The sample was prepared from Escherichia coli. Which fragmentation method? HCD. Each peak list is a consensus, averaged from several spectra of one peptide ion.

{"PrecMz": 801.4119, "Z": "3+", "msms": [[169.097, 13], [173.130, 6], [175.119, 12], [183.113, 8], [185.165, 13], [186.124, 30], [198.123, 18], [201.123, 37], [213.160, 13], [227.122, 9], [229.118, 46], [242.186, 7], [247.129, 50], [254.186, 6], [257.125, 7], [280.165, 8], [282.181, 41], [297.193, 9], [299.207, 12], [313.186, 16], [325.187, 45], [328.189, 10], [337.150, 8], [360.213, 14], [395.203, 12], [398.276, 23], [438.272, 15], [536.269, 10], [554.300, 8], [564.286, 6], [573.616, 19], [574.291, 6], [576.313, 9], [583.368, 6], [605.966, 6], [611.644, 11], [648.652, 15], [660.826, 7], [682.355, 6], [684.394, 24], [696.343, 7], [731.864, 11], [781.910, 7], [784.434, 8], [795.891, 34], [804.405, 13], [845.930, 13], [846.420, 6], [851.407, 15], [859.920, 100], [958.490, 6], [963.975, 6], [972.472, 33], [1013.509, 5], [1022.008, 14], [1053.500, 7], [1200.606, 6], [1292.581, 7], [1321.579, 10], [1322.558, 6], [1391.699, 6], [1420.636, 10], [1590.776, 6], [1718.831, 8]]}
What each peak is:
185.165: int VL-CO
213.160: int VL
229.118: y2-H2O
247.129: y2
257.125: int QQ
282.181: b2-NH3
299.207: b2
325.187: int PQV
328.189: int VLD
360.213: y3
398.276: b3
438.272: int PQVL
660.826: b11++
684.394: y6
696.343: b12++
731.864: b13++
795.891: b14++
851.407: b15-NH3++
859.920: b15++
972.472: b17++
1022.008: b18++
1590.776: b14
1718.831: b15
Peptide call: LK[+57.0215]VYAGNEHNHAAQQPQVLDI
Reliability: leaning, 80%
Also possible: [+57.0215]-LKVYAGNEHNHAAQQPQVLDI, doubtful, 10%
The site of the modification is ambiguous.
Source protein: Large ribosomal subunit protein uL13 (rplM, P0AA10); Species: Escherichia coli